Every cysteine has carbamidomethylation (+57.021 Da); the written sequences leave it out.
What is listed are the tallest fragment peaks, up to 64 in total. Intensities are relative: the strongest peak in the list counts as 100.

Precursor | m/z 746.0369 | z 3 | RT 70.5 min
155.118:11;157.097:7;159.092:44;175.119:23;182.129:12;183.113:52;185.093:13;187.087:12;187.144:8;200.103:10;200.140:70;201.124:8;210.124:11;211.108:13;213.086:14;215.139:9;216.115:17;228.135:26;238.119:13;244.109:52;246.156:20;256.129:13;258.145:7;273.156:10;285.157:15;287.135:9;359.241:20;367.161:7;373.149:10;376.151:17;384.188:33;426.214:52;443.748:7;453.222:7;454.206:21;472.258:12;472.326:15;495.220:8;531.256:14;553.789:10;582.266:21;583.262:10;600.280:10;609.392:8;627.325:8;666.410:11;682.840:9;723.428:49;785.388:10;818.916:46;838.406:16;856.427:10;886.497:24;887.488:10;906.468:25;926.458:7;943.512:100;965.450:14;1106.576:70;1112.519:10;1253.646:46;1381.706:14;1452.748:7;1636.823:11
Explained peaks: y1 +R (175.119) | y2 +A (246.156) | y3 +I (359.241) | y4 +I (472.326) | y5 +H (609.392) | y6 +G (666.410) | y7 +G (723.428) | y8 +Y (886.497) | y8 2+ (443.748) | y9 +G (943.512) | y9 2+ (472.258) | y10 +Y (1106.576) | y10 2+ (553.789) | y11 +F (1253.646) | y11 2+ (627.325) | y12 +Q (1381.706) | y13 +A (1452.748) | y15 +PS (1636.823) | y15 2+ (818.916) | b2 +QV (228.135) | b3 +G (285.157) | b5 +WE (600.280) | y12-NH3 2+ (682.840) | b2-H2O (210.124) | b2-NH3 (211.108) | b4-H2O (453.222) | b4-NH3 (454.206) | b5-H2O (582.266) | b9-H2O (965.450) | b10-H2O (1112.519) | a2 (200.140) | int. VG (157.097) | int. PS (185.093) | int. AQ (200.103) | int. GW-CO (216.115) | int. PSA-H2O (238.119) | int. GW (244.109) | int. PSA (256.129) | int. SAQ (287.135) | int. GWE (373.149) | int. PSAQ (384.188) | int. PSAQF (531.256) | imm(W) (159.092)
Candidates: {"QVGWEPSAQFYGYGGHIIAR": "almost certain, 99%"}
Formula: C104H146N28O28
Theoretical neutral mass: 2235.0861 Da
Precursor mass error: +1.2 ppm
Taxon: Myxococcus xanthus
Order not fixed by the main ion series: Q1-V2, W4-E5, P6-S7

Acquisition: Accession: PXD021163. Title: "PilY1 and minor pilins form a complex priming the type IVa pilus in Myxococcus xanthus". Species of origin: Myxococcus xanthus DK 1622. The sample: strain: DK1622 derivative. Digestion of the proteins employed trypsin. The instrument was Q Exactive.